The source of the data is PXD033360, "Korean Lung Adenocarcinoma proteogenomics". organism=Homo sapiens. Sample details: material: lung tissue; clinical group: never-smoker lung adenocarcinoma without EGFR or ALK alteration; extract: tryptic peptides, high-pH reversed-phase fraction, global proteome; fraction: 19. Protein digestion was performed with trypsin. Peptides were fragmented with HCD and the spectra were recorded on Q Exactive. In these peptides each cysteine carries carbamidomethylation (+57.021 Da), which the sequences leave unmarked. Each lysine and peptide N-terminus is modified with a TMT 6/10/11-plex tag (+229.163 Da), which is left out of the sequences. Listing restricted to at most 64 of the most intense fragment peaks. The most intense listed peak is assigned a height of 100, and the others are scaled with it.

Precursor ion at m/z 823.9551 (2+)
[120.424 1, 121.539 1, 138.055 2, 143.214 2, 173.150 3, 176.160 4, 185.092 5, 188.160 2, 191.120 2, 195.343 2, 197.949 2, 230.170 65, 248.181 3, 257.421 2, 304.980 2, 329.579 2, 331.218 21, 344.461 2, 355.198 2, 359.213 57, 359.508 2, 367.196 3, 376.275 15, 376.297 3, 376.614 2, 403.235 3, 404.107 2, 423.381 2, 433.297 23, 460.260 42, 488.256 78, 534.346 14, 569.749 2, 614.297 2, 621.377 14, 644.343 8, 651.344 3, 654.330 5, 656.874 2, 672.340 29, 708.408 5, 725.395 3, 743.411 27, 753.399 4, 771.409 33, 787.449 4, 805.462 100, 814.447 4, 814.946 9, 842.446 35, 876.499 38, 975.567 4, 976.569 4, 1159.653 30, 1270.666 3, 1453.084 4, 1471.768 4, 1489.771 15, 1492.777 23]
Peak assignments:
185.092 PS internal
230.170 tag ion
331.218 a1
355.198 PSVA internal
359.213 b1
376.275 y1
403.235 y6 2+
433.297 y2
460.260 a2
488.256 b2
534.346 y3
621.377 y4
644.343 a4
654.330 b4-H2O
672.340 b4
708.408 y5
743.411 a5
753.399 b5-H2O
771.409 b5
787.449 y6-H2O
805.462 y6
814.447 a6
814.946 parent-H2O 2+
842.446 b6
876.499 y7
975.567 y8
976.569 y8 isotope
1159.653 y10
Peptide candidates:
  EEPSVAPSSTGK (confidence 99%)
Formula: C65[13C]8H121N15[15N]2O25
Error: +1.7 ppm
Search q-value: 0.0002
Source protein: NADH dehydrogenase [ubiquinone] 1 alpha subcomplex assembly factor 2 (NDUFAF2, Q8N183)
Species: Homo sapiens
Precursor neutral mass: 1645.896 Da
Order not shown by the fragments: P3-S4